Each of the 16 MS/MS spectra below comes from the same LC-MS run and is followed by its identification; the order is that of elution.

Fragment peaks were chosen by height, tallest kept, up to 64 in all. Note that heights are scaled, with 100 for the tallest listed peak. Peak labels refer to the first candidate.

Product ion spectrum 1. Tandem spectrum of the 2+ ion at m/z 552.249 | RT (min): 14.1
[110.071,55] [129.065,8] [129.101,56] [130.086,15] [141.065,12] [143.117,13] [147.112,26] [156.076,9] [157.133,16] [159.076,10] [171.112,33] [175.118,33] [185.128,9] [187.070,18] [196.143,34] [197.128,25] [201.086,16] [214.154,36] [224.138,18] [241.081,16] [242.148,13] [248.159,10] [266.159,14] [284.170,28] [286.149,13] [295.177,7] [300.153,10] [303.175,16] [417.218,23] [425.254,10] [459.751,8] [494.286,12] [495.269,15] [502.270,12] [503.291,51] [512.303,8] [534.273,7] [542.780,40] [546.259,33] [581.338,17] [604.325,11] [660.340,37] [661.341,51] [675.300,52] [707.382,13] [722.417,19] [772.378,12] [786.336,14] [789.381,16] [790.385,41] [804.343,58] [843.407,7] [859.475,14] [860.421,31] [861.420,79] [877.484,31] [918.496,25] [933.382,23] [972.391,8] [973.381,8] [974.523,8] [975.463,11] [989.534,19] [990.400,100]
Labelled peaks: 175.118 is y1, 303.175 is y2, 417.218 is y3, 546.259 is y4, 675.300 is y5, 804.343 is y6, 933.382 is y7, 990.400 is y8, 171.112 is b2, 300.153 is b3, 286.149 is y2-NH3, 786.336 is y6-H2O, 972.391 is y8-H2O, 973.381 is y8-NH3, 143.117 is a2
Peptide: LGEEEENQR
Confidence: 99%
Alternatives: none close
Bonds covered: 8 of 8
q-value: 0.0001
Probable co-eluting peptide: QLAEGTAQQR (2+), giving 242.148 is b2, 502.270 is y4, 660.340 is y6, 789.381 is y7, 860.421 is y8

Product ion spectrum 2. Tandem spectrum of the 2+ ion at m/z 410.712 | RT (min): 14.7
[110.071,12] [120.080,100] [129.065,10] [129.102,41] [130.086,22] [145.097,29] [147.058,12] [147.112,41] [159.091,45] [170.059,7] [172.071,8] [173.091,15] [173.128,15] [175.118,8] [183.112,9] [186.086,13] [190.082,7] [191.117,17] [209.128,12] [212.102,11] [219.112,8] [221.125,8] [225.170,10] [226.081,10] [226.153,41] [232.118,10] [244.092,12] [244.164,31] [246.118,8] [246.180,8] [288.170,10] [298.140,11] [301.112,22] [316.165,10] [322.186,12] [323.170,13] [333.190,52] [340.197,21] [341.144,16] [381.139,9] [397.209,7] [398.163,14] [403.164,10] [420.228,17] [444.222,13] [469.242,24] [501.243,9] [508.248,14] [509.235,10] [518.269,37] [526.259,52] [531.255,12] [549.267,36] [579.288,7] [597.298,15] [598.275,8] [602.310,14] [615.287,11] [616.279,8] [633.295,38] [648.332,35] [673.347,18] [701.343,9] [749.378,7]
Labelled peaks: 147.112 is y1, 246.180 is y2, 420.228 is y3, 549.267 is y4, 648.332 is y5, 749.378 is y6, 173.091 is b2, 129.102 is y1-H2O, 130.086 is y1-NH3, 531.255 is y4-H2O, 145.097 is a2, 244.164 is a3, 403.164 is internal VEC[+71.0371]
Peptide: ATVEC[+71.0371]VK
Confidence: 90%
Alternatives: none close

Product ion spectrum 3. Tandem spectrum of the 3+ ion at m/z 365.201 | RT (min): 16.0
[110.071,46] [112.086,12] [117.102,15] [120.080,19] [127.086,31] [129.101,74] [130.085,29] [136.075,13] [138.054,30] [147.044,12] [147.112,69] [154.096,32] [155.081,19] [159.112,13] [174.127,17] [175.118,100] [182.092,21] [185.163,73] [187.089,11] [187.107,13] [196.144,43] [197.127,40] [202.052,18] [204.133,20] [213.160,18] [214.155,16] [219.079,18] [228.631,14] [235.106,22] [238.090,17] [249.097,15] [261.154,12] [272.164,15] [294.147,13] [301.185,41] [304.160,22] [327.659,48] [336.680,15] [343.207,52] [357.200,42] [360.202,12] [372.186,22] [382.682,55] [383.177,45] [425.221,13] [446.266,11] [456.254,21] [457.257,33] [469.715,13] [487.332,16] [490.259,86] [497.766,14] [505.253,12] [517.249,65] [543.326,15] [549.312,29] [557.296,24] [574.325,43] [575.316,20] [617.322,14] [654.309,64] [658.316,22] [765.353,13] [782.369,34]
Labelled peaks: 175.118 is y1, 343.207 is y3, 517.249 is y4, 654.309 is y5, 327.659 is y5²⁺, 782.369 is y6, 497.766 is y8²⁺, 213.160 is b2, 383.177 is y6-NH3²⁺, 185.163 is a2, 110.071 is H immonium, 112.086 is R-NH3 immonium
Peptide: VLVQHC[+71.0371]PAR
Confidence: 90%
Alternatives: none close

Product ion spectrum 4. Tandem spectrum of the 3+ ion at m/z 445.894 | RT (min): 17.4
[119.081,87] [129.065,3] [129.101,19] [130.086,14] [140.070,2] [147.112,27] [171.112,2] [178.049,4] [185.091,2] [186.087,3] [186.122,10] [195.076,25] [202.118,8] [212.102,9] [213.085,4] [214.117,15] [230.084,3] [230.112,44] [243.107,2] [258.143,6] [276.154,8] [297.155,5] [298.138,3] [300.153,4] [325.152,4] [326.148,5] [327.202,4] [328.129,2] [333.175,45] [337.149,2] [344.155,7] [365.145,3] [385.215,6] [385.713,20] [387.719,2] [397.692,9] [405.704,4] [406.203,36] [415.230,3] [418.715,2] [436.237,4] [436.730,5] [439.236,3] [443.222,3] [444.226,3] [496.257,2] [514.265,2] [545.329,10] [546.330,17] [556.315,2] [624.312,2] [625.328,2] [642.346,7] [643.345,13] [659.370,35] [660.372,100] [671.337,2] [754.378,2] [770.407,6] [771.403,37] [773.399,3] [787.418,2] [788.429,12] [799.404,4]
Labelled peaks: 147.112 is y1, 230.112 is b2, 659.370 is b6, 787.418 is b7, 129.101 is y1-H2O, 130.086 is y1-NH3, 212.102 is b2-H2O, 213.085 is b2-NH3, 642.346 is b6-NH3, 770.407 is b7-NH3, 385.215 is b7-H2O²⁺, 385.713 is b7-NH3²⁺, 202.118 is a2
Peptide: QTSTLKQEDASK
Confidence: 90%
Alternatives: none close
Bonds covered: 4 of 11
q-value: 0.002

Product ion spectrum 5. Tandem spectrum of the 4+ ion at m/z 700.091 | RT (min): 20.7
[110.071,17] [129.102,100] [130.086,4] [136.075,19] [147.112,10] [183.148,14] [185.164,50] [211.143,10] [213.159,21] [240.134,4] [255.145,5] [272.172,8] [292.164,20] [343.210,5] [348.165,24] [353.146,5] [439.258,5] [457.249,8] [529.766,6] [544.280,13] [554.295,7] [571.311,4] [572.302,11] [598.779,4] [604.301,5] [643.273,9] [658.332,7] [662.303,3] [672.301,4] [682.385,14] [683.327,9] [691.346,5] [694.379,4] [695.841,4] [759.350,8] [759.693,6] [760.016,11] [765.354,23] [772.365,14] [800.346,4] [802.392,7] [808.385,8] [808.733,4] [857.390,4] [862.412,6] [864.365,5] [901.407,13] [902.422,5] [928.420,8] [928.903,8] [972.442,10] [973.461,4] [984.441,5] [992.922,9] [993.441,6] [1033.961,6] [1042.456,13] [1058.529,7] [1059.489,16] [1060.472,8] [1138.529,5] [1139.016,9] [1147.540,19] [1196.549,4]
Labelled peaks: 272.172 is y2, 343.210 is y3, 457.249 is y4, 544.280 is y5, 658.332 is y6, 772.365 is y7, 901.407 is y8, 972.442 is y9, 1059.489 is y10, 1196.549 is y11, 598.779 is y11²⁺, 864.365 is y15²⁺, 928.420 is y16²⁺, 992.922 is y17²⁺, 1042.456 is y18²⁺, 1147.540 is y20²⁺, 765.354 is y20³⁺, 862.412 is y22³⁺, 213.159 is b2, 255.145 is y2-NH3, 1033.961 is y18-NH3²⁺, 1138.529 is y20-H2O²⁺, 1139.016 is y20-NH3²⁺, 185.164 is a2, 695.841 is parent-NH3⁴⁺, 183.148 is internal PI-CO, 211.143 is internal PI, 292.164 is internal YK, 439.258 is internal PIVE, 110.071 is H immonium, 136.075 is Y immonium
Peptide: VIYKPIVEKENNC[+71.0371]HSAENNSNAPR
Confidence: 90%
Alternatives: none close

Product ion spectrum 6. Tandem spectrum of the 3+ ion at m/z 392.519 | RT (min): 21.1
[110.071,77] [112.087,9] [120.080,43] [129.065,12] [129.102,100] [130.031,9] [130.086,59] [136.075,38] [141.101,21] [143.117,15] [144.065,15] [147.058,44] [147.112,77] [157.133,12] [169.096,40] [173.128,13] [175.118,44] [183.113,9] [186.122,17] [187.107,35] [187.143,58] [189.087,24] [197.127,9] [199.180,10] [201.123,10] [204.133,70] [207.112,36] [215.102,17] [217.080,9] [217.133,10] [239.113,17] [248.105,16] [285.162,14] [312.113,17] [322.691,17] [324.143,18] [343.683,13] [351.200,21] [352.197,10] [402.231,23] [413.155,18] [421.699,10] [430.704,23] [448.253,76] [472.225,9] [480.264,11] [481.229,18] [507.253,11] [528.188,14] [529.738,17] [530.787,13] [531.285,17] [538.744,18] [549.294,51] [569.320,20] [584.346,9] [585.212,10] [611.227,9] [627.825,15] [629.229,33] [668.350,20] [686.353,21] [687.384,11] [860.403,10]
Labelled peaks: 147.112 is y1, 204.133 is y2, 351.200 is y3, 448.253 is y4, 549.294 is y5, 686.353 is y6, 343.683 is y6²⁺, 860.403 is y7, 430.704 is y7²⁺, 481.229 is y8²⁺, 538.744 is y9²⁺, 215.102 is b2, 129.102 is y1-H2O, 130.086 is y1-NH3, 186.122 is y2-H2O, 531.285 is y5-H2O, 668.350 is y6-H2O, 421.699 is y7-H2O²⁺, 472.225 is y8-H2O²⁺, 529.738 is y9-H2O²⁺, 187.107 is a2, 189.087 is internal DT-CO, 217.080 is internal DT, 239.113 is internal HT, 312.113 is internal C[+71.0371]H, 413.155 is internal TC[+71.0371]H, 528.188 is internal DTC[+71.0371]H, 110.071 is H immonium, 120.080 is F immonium
Peptide: VDTC[+71.0371]HTPFGK
Confidence: 90%
Alternatives: none close

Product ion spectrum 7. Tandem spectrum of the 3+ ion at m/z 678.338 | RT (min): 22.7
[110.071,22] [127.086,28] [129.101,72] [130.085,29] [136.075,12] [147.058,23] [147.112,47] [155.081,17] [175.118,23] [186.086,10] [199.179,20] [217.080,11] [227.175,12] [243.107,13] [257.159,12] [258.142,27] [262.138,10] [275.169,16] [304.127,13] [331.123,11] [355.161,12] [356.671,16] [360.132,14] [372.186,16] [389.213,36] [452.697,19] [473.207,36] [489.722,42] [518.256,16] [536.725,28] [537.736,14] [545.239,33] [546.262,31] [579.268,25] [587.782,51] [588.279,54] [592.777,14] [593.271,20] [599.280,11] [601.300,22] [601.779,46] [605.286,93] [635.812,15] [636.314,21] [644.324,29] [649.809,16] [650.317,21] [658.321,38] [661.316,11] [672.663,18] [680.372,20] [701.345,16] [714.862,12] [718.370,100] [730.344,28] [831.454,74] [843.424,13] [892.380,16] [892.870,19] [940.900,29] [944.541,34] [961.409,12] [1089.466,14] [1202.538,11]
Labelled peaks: 147.112 is y1, 275.169 is y2, 389.213 is y3, 518.256 is y4, 605.286 is y5, 718.370 is y6, 831.454 is y7, 944.541 is y8, 473.207 is b4, 601.300 is b5, 730.344 is b6, 452.697 is b7²⁺, 961.409 is b8, 1089.466 is b9, 545.239 is b9²⁺, 1202.538 is b10, 601.779 is b10²⁺, 658.321 is b11²⁺, 714.862 is b12²⁺, 129.101 is y1-H2O, 130.085 is y1-NH3, 257.159 is y2-H2O, 258.142 is y2-NH3, 372.186 is y3-NH3, 701.345 is y6-NH3, 356.671 is b6-H2O²⁺, 536.725 is b9-NH3²⁺, 592.777 is b10-H2O²⁺, 593.271 is b10-NH3²⁺, 649.809 is b11-NH3²⁺, 672.663 is parent-NH3³⁺, 186.086 is internal GQ, 199.179 is internal LL-CO, 217.080 is internal SE, 227.175 is internal LL, 243.107 is internal NQ, 331.123 is internal SEN, 360.132 is internal C[+71.0371]GQ, 650.317 is b11-NH3²⁺ iso1
Peptide: SNRDKEC[+71.0371]GQLLISENQK
Confidence: 90%
Alternatives: none close

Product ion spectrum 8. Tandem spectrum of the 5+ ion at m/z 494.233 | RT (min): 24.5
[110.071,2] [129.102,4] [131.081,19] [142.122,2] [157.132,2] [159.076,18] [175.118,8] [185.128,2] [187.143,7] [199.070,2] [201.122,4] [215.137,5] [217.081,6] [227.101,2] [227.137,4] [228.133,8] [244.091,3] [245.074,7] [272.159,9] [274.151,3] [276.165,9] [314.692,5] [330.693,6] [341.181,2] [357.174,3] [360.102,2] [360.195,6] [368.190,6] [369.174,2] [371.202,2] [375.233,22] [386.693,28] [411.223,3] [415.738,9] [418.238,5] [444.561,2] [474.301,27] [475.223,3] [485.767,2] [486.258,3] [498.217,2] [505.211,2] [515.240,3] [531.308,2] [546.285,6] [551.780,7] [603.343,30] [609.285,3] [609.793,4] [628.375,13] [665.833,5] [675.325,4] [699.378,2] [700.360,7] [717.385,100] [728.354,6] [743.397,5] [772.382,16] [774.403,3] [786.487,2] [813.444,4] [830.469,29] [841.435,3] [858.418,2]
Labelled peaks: 175.118 is y1, 360.195 is y4, 475.223 is y5, 551.780 is y10²⁺, 368.190 is y10³⁺, 665.833 is y12²⁺, 505.211 is b4-NH3, 110.071 is H immonium
Peptide: QQHQEEEDILDVRDEKDGGAR
Confidence: 90%
Alternatives: none close
Bonds covered: 5 of 20
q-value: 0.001
Probable co-eluting peptide: SAINEVVTR (2+), giving 159.076 is b2, 272.159 is b3, 276.165 is y2, 375.233 is y3, 474.301 is y4, 515.240 is b5, 603.343 is y5, 717.385 is y6, 830.469 is y7

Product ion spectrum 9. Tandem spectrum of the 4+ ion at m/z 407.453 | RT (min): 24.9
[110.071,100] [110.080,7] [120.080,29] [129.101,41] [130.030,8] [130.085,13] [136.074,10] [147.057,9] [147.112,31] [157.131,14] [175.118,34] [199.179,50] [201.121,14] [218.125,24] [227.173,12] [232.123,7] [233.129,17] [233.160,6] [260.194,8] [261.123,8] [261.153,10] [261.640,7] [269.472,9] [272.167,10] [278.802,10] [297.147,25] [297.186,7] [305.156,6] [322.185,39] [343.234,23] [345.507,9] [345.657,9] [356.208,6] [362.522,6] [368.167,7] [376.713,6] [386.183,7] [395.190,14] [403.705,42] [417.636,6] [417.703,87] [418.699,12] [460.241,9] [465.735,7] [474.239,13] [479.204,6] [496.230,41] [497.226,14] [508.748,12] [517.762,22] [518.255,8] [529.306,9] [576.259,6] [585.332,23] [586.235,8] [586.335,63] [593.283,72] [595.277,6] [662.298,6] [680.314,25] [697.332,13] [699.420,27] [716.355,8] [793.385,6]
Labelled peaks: 175.118 is y1, 322.185 is y2, 496.230 is y3, 593.283 is y4, 297.147 is y4²⁺, 680.314 is y5, 793.385 is y6, 465.735 is y7²⁺, 697.332 is b6, 417.703 is b7²⁺, 278.802 is b7³⁺, 474.239 is b8²⁺, 517.762 is b9²⁺, 345.507 is b9³⁺, 305.156 is y2-NH3, 479.204 is y3-NH3, 576.259 is y4-NH3, 662.298 is y5-H2O, 508.748 is b9-H2O²⁺, 201.121 is internal LS, 110.071 is H immonium, 120.080 is F immonium
Peptide: HKNMSVHLSPC[+71.0371]FR
Confidence: 90%
Alternatives: none close

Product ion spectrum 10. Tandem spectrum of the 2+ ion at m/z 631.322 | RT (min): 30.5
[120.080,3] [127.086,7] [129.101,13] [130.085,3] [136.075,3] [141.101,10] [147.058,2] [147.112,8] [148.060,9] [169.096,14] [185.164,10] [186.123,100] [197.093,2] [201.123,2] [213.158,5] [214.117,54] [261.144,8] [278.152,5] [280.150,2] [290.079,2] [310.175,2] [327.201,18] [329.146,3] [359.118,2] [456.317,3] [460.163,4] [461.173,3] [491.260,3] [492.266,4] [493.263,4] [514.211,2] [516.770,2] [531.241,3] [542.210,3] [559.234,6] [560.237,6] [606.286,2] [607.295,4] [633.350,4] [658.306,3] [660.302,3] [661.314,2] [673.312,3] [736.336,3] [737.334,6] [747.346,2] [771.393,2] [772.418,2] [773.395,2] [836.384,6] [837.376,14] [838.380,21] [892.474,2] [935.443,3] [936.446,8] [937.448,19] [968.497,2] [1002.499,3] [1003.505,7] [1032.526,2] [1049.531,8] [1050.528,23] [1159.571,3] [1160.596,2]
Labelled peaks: 147.112 is y1, 278.152 is y2, 491.260 is y4, 606.286 is y5, 836.384 is y7, 935.443 is y8, 214.117 is b2, 327.201 is b3, 771.393 is b7, 129.101 is y1-H2O, 130.085 is y1-NH3, 197.093 is b2-NH3, 310.175 is b3-NH3, 186.123 is a2, 185.164 is internal VL-CO, 201.123 is internal VT, 213.158 is internal VL, 329.146 is internal DNV, 359.118 is internal EDN, 460.163 is internal TEDN
Peptide: NVLVTEDNVMK
Confidence: 99%
Alternatives: none close
Bonds covered: 7 of 10
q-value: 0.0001

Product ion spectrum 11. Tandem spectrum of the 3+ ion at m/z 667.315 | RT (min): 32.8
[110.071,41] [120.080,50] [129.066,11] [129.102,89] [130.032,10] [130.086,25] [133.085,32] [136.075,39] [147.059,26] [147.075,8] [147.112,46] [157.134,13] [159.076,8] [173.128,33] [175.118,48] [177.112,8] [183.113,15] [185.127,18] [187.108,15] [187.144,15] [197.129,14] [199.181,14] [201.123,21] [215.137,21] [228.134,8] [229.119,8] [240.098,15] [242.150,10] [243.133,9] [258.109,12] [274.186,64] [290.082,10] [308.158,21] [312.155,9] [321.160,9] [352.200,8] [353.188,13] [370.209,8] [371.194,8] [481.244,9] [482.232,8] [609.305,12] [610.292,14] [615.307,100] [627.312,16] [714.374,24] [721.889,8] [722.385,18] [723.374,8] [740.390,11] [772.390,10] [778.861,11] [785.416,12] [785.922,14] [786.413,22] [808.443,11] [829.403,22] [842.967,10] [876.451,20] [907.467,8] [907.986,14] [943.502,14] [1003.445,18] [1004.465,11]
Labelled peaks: 175.118 is y1, 274.186 is y2, 615.307 is y5, 308.158 is y5²⁺, 714.374 is y6, 829.403 is y7, 1003.445 is y8, 242.150 is b2, 370.209 is b3, 627.312 is b5, 740.390 is b6, 352.200 is b3-H2O, 481.244 is b4-NH3, 722.385 is b6-H2O, 312.155 is internal DVP, 371.194 is internal QEL
Peptide: QIQQELEQC[+71.0371]DVPEDVR
Confidence: 90%
Alternatives: none close

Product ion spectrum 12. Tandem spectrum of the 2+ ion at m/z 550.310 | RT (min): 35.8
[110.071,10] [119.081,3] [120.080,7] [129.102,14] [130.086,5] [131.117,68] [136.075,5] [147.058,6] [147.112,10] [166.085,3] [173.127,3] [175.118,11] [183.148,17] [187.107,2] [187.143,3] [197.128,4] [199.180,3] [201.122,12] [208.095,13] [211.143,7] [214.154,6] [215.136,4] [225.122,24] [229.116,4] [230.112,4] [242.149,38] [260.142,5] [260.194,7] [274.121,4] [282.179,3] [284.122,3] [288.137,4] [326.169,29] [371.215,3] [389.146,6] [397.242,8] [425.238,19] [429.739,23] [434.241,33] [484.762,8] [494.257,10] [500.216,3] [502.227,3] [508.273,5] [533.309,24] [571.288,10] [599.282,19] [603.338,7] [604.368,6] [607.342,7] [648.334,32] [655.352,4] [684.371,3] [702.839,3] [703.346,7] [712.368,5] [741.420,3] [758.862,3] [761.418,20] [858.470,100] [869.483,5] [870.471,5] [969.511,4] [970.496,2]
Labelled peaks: 147.112 is y1, 260.194 is y2, 434.241 is y3, 533.309 is y4, 648.334 is y5, 761.418 is y6, 858.470 is y7, 429.739 is y7²⁺, 242.149 is b2, 129.102 is y1-H2O, 130.086 is y1-NH3, 969.511 is y8-NH3, 484.762 is y8-H2O²⁺, 225.122 is b2-NH3, 214.154 is a2, 183.148 is internal PL-CO, 201.122 is internal LD-CO, 211.143 is internal PL, 229.116 is internal LD, 260.142 is internal C[+71.0371]I-CO, 274.121 is internal VC[+71.0371], 288.137 is internal C[+71.0371]I, 326.169 is internal PLD, 389.146 is internal DVC[+71.0371], 425.238 is internal PLDV, 502.227 is internal LDVC[+71.0371], 599.282 is internal PLDVC[+71.0371], 712.368 is internal PLDVC[+71.0371]I
Peptide: IQPLDVC[+71.0371]IK
Confidence: 90%
Alternatives: none close

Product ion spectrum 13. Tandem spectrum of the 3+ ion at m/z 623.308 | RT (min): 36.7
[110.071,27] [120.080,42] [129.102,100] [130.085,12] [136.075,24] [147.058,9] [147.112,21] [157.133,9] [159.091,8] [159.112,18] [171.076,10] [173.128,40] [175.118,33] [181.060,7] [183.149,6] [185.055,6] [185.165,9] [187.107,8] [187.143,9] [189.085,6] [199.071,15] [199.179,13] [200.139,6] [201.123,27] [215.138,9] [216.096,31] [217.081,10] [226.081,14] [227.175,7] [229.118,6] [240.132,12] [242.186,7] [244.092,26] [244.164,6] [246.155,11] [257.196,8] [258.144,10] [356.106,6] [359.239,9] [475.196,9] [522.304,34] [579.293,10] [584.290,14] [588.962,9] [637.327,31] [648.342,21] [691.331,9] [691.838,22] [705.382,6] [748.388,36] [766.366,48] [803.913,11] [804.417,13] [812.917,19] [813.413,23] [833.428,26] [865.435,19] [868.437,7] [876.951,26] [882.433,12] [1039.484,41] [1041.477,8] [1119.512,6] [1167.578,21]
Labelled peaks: 175.118 is y1, 246.155 is y2, 359.239 is y3, 522.304 is y4, 637.327 is y5, 766.366 is y6, 865.435 is y7, 1039.484 is y8, 1167.578 is y9, 584.290 is y9²⁺, 648.342 is y10²⁺, 812.917 is y13²⁺, 244.092 is b2, 803.913 is y13-H2O²⁺, 868.437 is y14-H2O²⁺, 226.081 is b2-H2O, 356.106 is b3-NH3, 216.096 is a2, 173.128 is internal SL-CO, 189.085 is internal ES-CO, 199.071 is internal ES-H2O, 201.123 is internal SL, 217.081 is internal ES, 229.118 is internal VE, 242.186 is internal LK, 257.196 is internal KK, 136.075 is Y immonium, 804.417 is y13-H2O²⁺ iso1, 813.413 is y13²⁺ iso1
Peptide: NEESLKKC[+71.0371]VEDYLAR
Confidence: 90%
Alternatives: none close

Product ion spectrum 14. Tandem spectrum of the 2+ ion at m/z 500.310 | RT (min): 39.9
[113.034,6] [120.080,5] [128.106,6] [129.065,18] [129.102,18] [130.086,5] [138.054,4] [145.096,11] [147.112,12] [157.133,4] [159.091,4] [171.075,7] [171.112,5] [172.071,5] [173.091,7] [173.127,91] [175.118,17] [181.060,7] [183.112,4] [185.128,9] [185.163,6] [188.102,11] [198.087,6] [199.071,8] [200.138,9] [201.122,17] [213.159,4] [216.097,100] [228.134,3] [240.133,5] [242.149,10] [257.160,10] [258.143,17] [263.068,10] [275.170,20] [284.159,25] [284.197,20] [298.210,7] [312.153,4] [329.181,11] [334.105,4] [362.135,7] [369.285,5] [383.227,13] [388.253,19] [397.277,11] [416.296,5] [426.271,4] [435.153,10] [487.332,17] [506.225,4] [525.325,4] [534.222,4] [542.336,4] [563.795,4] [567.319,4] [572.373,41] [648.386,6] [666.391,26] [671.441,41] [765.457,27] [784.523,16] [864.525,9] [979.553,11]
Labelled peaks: 147.112 is y1, 275.170 is y2, 388.253 is y3, 572.373 is y5, 671.441 is y6, 784.523 is y7, 216.097 is b2, 329.181 is b3, 129.102 is y1-H2O, 130.086 is y1-NH3, 257.160 is y2-H2O, 258.143 is y2-NH3, 198.087 is b2-H2O, 199.071 is b2-NH3, 312.153 is b3-NH3, 188.102 is a2, 284.197 is internal IVA, 298.210 is internal ALL, 397.277 is internal IVAL, 426.271 is internal ALLQ
Peptide: TNIVALLQK
Confidence: 99%
Alternatives: none close
Bonds covered: 6 of 8
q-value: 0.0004

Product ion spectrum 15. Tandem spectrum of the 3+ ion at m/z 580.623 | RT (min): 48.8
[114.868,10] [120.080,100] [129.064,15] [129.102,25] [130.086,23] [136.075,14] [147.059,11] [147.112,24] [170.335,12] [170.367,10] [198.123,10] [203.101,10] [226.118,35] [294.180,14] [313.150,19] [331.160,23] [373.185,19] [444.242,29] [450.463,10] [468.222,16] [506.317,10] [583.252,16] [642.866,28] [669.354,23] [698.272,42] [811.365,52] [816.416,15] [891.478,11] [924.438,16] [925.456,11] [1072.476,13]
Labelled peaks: 147.112 is y1, 294.180 is y2, 468.222 is y3, 583.252 is y4, 698.272 is y5, 811.365 is y6, 924.438 is y7, 203.101 is b2, 331.160 is b3, 444.242 is b4, 669.354 is b6, 816.416 is b7, 129.102 is y1-H2O, 130.086 is y1-NH3, 313.150 is b3-H2O, 198.123 is internal PQ-CO, 226.118 is internal PQ, 373.185 is internal PQF, 120.080 is F immonium
Peptide: TTQIPQFLLDDC[+71.0371]FK
Confidence: 90%
Alternatives: none close

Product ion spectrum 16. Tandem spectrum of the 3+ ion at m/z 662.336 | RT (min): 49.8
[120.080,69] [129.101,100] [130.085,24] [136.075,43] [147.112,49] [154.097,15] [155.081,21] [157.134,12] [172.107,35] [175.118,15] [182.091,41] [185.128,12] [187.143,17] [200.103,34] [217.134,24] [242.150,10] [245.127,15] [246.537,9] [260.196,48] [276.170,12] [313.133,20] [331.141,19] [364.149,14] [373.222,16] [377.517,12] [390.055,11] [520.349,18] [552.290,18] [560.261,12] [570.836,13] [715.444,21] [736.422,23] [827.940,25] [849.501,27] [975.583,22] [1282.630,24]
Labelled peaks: 147.112 is y1, 260.196 is y2, 187.143 is y3²⁺, 520.349 is y4, 736.422 is y6, 849.501 is y7, 1282.630 is y10, 827.940 is y13²⁺, 552.290 is y13³⁺, 200.103 is b2, 331.141 is b3, 129.101 is y1-H2O, 130.085 is y1-NH3, 182.091 is b2-H2O, 313.133 is b3-H2O, 172.107 is a2, 217.134 is internal PF-CO, 242.150 is internal QL, 245.127 is internal PF, 276.170 is internal FK, 364.149 is internal TDF, 373.222 is internal PFK, 120.080 is F immonium
Peptide: QAMPFKC[+71.0371]MQLTDFILK
Confidence: 90%
Alternatives: none close

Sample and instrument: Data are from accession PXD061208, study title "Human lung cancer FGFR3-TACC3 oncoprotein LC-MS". Organism: Homo sapiens. Recorded for this sample: strain: A549; material: cell lysate immunoprecipitate; extract: anti-FLAG immunoprecipitation. The proteins were cleaved with trypsin. Fragmentation: HCD; instrument: Orbitrap Exploris 480.